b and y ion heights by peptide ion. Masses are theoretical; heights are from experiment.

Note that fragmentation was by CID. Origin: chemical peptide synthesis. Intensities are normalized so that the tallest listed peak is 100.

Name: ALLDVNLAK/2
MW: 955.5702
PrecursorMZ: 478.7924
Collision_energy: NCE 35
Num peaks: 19
147.113 1 y1
185.128 28 b2
218.150 2 y2
223.142 1 y4++
298.213 11 b3
330.190 1 y6++
331.234 1 y3
386.732 17 y7++
413.239 5 b4
443.274 4 y8++
445.277 6 y4
512.308 4 b5
544.345 8 y5
626.351 1 b6
659.372 38 y6
739.435 2 b7
772.456 100 y7
810.472 3 b8
885.540 1 y8

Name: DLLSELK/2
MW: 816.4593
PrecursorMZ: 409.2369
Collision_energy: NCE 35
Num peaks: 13
147.113 1 y1
229.118 43 b2
260.197 3 y2
295.181 1 y5++
342.202 15 b3
351.723 1 y6++
389.239 2 y3
429.234 1 b4
476.271 39 y4
558.277 1 b5
589.356 100 y5
671.361 2 b6
702.440 1 y6

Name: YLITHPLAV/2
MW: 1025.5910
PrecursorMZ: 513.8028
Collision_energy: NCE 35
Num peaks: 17
189.123 4 y2
277.155 48 b2
319.187 1 y6++
375.729 2 y7++
390.239 8 b3
399.260 13 y4
419.745 3 b7++
455.263 42 b8++
491.286 8 b4
536.319 4 y5
628.345 11 b5
637.367 25 y6
725.398 1 b6
750.451 100 y7
838.482 12 b7
863.535 4 y8
909.519 20 b8

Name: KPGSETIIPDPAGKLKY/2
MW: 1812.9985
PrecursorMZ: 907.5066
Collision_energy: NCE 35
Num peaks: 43
283.176 1 b3
310.176 2 y2
370.208 1 b4
423.260 2 y3
446.250 1 y8++
462.263 1 b9++
499.251 2 b5
551.319 2 y10++
551.355 2 y4
568.303 1 b11++
600.299 2 b6
603.822 1 b12++
608.377 3 y5
632.333 1 b13++
658.385 1 y12++
679.414 6 y6
696.380 4 b14++
713.383 10 b7
722.906 1 y13++
752.922 18 b15++
766.422 1 y14++
776.466 100 y7
794.933 7 y15++
816.970 49 b16++
826.467 34 b8
843.459 11 y16++
891.493 1 y8
923.520 1 b9
988.546 24 y9
1038.547 96 b10
1101.630 10 y10
1135.599 1 b11
1206.636 6 b12
1214.714 2 y11
1263.658 5 b13
1315.762 3 y12
1391.753 5 b14
1444.805 1 y13
1504.837 4 b15
1531.837 1 y14
1588.858 4 y15
1632.932 1 b16
1685.911 1 y16

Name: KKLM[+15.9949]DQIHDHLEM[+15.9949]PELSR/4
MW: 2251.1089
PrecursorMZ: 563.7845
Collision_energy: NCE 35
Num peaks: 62
173.110 1 b4+++
175.119 5 y1
188.121 1 y3++
254.139 1 b6+++
257.197 1 b2
259.162 2 b4++
262.151 6 y2
301.169 30 y5++
316.675 3 b5++
337.520 1 b8+++
370.281 3 b3
374.687 11 y6++
375.235 27 y3
376.522 6 y9+++
414.864 2 y10+++
421.549 2 b10+++
437.247 5 b7++
439.208 3 y7++
459.243 4 b11+++
460.551 6 y11+++
495.750 9 y8++
498.245 3 y12+++
502.257 47 b12+++
504.278 14 y4
505.776 7 b8++
517.317 6 b4
540.931 11 y13+++
551.269 53 b13+++
579.274 2 y14+++
583.620 7 b14+++
601.330 100 y5
621.793 8 y10++
626.634 16 b15+++
628.286 4 y15+++
631.819 14 b10++
632.344 21 b5
664.329 8 b16+++
688.361 22 b11++
690.322 14 y11++
693.340 5 b17+++
708.679 73 y17+++
746.864 5 y12++
748.366 13 y6
752.882 36 b12++
760.402 3 b6
810.894 3 y13++
826.400 34 b13++
868.407 3 y14++
873.486 2 b7
877.408 2 y7
939.448 1 b15++
941.925 1 y15++
990.492 1 y8
998.467 2 y16++
1010.545 1 b8
1039.506 1 b17++
1062.514 1 y17++
1125.572 1 b9
1127.551 1 y9
1242.578 1 y10
1375.715 1 b11
1504.758 1 b12

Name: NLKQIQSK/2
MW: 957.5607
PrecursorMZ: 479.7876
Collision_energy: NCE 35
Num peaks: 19
147.113 3 y1
228.134 15 b2
234.145 23 y2
299.190 1 b5++
302.177 1 y5++
356.229 6 b3
362.203 12 y3
363.219 3 b6++
366.224 45 y6++
406.735 2 b7++
422.766 39 y7++
475.287 7 y4
484.288 3 b4
597.372 9 b5
603.346 82 y5
725.430 14 b6
731.441 100 y6
812.462 7 b7
844.525 2 y7

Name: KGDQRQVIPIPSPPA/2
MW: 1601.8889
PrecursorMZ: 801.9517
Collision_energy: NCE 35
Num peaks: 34
284.160 60 y3
301.151 4 b3
371.193 1 y4
429.209 1 b4
463.264 1 b8++
468.245 36 y5
511.791 4 b9++
568.333 5 b10++
581.329 2 y6
585.310 2 b5
587.851 1 y11++
616.859 4 b11++
651.880 4 y12++
660.375 8 b12++
678.382 42 y7
708.902 6 b13++
709.394 6 y13++
713.369 3 b6
737.904 1 y14++
757.428 6 b14++
791.466 8 y8
812.437 9 b7
890.535 1 y9
925.521 89 b8
1018.593 1 y10
1022.574 3 b9
1135.658 100 b10
1174.694 1 y11
1232.711 2 b11
1302.753 19 y12
1319.743 20 b12
1416.796 1 b13
1417.780 1 y13
1474.801 2 y14

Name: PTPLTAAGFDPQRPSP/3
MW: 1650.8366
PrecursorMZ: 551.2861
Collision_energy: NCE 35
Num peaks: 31
199.108 1 b2
203.103 1 y2
296.160 1 b3
300.155 18 y3
341.188 28 y6++
398.701 7 y7++
409.245 4 b4
456.257 6 y4
472.235 5 y8++
500.746 8 y9++
510.292 6 b5
536.265 15 y10++
571.783 3 y11++
581.329 13 b6
584.315 2 y5
622.307 2 y12++
652.366 10 b7
676.852 100 b13++
678.849 1 y13++
681.368 24 y6
709.388 10 b8
725.378 4 b14++
727.375 7 y14++
768.894 48 b15++
777.899 2 y15++
796.395 9 y7
856.456 4 b9
943.463 1 y8
971.483 9 b10
1000.485 1 y9
1071.522 1 y10

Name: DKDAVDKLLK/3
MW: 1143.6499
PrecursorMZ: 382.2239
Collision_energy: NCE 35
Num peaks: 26
147.113 27 y1
180.082 1 b3++
187.144 9 y3++
244.129 14 b2
251.192 47 y4++
260.197 12 y2
265.134 2 b5++
308.705 15 y5++
358.239 16 y6++
359.156 32 b3
373.281 79 y3
393.758 53 y7++
430.193 32 b4
443.237 15 b8++
451.271 100 y8++
499.779 39 b9++
501.376 19 y4
515.319 14 y9++
529.262 16 b5
616.403 47 y5
644.289 14 b6
715.471 4 y6
772.384 3 b7
786.508 1 y7
885.468 3 b8
901.535 1 y8

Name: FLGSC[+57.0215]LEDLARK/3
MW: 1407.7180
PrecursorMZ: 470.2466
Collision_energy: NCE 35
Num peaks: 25
147.113 1 y1
152.111 1 y2++
187.629 1 y3++
244.171 3 y4++
261.160 100 b2
301.685 2 y5++
303.214 1 y2
318.181 3 b3
366.206 1 y6++
374.251 3 y3
405.213 1 b4
422.748 1 y7++
487.335 4 y4
502.763 4 y8++
546.279 12 y9++
602.362 5 y5
631.332 66 y11++
631.814 55 b11++
678.328 1 b6
731.405 2 y6
807.371 1 b7
844.489 1 y7
922.398 2 b8
1004.519 1 y8
1035.482 1 b9

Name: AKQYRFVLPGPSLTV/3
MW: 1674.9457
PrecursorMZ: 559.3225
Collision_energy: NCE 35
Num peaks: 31
200.139 1 b2
219.134 6 y2
246.134 1 b4++
324.185 1 b5++
328.198 1 b3
332.218 1 y3
397.719 1 b6++
419.250 1 y4
447.253 2 b7++
491.261 1 b4
503.795 25 b8++
516.303 1 y5
552.322 1 b9++
573.324 1 y6
580.832 2 b10++
593.353 1 y11++
629.359 1 b11++
647.362 1 b5
670.377 4 y7
672.875 5 b12++
674.885 1 y12++
729.417 76 b13++
738.914 1 y13++
779.941 100 b14++
783.461 1 y8
794.431 1 b6
802.962 1 y14++
893.499 1 b7
1006.583 2 b8
1029.598 1 y10
1160.657 1 b10

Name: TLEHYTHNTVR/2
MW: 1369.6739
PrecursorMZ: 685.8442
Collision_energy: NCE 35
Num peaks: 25
215.139 4 b2
274.187 3 y2
344.182 3 b3
364.196 2 y6++
373.179 4 b6++
375.235 5 y3
445.728 5 y7++
481.241 23 b4
489.278 22 y4
514.257 80 y8++
549.254 1 b9++
578.778 51 y9++
598.788 6 b10++
626.337 54 y5
635.320 9 y10++
644.304 45 b5
727.385 97 y6
745.352 12 b6
882.410 7 b7
890.448 100 y7
996.453 8 b8
1027.507 26 y8
1097.501 3 b9
1156.549 13 y9
1196.569 6 b10

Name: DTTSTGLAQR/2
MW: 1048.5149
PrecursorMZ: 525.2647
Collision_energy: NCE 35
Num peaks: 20
175.119 7 y1
217.082 7 b2
303.178 18 y2
318.130 10 b3
323.188 1 y6++
366.704 1 y7++
374.215 39 y3
405.162 7 b4
417.227 20 y8++
467.751 5 y9++
487.299 13 y4
506.209 10 b5
544.320 62 y5
563.231 4 b6
645.368 42 y6
676.315 11 b7
732.400 100 y7
747.352 5 b8
833.448 20 y8
875.411 6 b9

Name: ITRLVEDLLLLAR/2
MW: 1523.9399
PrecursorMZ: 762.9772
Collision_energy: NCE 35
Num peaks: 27
246.156 1 y2
359.240 11 y3
371.240 7 b3
407.263 1 y7++
414.235 2 b7++
470.777 2 b8++
472.324 5 y4
484.324 3 b4
521.319 1 y9++
527.319 3 b9++
583.393 4 b5
585.408 100 y5
640.403 1 b11++
655.911 9 y11++
698.492 97 y6
706.435 7 y12++
712.435 20 b6
813.519 26 y7
827.462 83 b7
940.546 45 b8
942.562 21 y8
1041.630 18 y9
1053.630 15 b9
1154.714 26 y10
1166.714 21 b10
1279.798 8 b11
1350.836 13 b12